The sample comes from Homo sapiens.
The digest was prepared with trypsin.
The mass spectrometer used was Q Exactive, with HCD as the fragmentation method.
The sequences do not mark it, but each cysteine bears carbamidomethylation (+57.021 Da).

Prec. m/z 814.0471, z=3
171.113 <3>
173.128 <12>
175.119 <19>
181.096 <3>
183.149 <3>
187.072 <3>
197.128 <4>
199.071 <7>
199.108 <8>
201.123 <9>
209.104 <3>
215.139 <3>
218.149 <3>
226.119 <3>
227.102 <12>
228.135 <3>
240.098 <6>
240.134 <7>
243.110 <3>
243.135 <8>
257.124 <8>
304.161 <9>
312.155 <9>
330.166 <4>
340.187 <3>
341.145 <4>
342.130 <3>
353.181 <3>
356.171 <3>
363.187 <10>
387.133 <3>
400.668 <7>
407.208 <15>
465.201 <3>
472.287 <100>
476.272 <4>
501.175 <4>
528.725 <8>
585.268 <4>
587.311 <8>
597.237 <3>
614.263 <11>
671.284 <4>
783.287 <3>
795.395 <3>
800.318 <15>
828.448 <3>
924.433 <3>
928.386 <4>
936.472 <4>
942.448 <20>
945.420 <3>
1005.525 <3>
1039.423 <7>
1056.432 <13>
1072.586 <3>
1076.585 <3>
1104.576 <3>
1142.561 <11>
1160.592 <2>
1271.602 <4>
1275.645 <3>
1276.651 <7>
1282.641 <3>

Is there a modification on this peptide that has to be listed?
No, none to report.

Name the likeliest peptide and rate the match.
CPENLGEQQLESLEPEDPSLR
Assignment confidence: 0.99

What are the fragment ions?
472.287: y4
942.448: y8
175.119: y1
800.318: b7
407.208: y7++
1056.432: b9
173.128: int. SL-CO
227.102: int. PE
1142.561: y10
614.263: b5
201.123: int. SL
312.155: int. LES-H2O
199.108: int. PE-CO
257.124: int. QQ
587.311: y5
243.135: int. LE
1039.423: b9-NH3
330.166: int. LES
501.175: b4
1271.602: y11
671.284: b6
928.386: b8
341.145: int. PEN
215.139: int. LE-CO
342.130: int. PED
783.287: b7-NH3
187.072: int. GE
795.395: y7-H2O
340.187: int. LEP
387.133: b3
597.237: b5-NH3
924.433: y8-H2O
228.135: y4-NH3++
171.113: int. LG